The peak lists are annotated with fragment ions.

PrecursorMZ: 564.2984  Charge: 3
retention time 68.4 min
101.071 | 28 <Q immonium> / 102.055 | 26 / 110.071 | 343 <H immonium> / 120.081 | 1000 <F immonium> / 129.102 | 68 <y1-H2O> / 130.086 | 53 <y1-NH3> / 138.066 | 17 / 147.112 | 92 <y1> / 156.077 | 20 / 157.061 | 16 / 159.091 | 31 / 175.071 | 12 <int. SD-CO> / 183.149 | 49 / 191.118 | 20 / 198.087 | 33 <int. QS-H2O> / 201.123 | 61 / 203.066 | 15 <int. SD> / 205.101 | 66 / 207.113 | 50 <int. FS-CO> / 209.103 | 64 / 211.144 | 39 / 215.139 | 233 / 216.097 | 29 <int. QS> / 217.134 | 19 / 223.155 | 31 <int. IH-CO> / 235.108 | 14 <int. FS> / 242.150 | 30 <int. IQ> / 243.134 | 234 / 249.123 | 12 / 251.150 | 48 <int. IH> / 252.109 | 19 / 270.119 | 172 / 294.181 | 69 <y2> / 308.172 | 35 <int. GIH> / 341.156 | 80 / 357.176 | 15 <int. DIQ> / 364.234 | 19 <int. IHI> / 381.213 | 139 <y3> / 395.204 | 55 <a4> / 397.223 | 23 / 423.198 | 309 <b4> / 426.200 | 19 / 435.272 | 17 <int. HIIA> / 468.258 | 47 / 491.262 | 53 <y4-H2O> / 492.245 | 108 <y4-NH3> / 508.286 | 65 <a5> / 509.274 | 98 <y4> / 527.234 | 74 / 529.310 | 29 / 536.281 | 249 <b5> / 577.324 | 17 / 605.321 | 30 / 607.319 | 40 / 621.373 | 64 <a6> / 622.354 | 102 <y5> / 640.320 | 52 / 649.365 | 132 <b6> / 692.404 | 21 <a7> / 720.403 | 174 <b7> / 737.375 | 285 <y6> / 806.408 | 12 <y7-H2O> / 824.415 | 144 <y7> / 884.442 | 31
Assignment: DGIHIIAFSDIQSFK
ID confidence: 99%
Modifications: none; Chemical formula: C78H119N19O23; Calculated monoisotopic mass: 1689.8726 Da; Intensity explained: 72%; Cleavages seen: 11 of 14; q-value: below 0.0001; Protein match: DUF4139 domain-containing protein (HMPREF9195_00629, A0AA87TFT8); Location: 156-170; Stretches of unproven order: D1-H4

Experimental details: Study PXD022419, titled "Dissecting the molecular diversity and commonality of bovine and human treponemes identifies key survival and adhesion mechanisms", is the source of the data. Sample details: material: cell pellet. Proteins were digested with trypsin. Spectra were acquired on Q Exactive.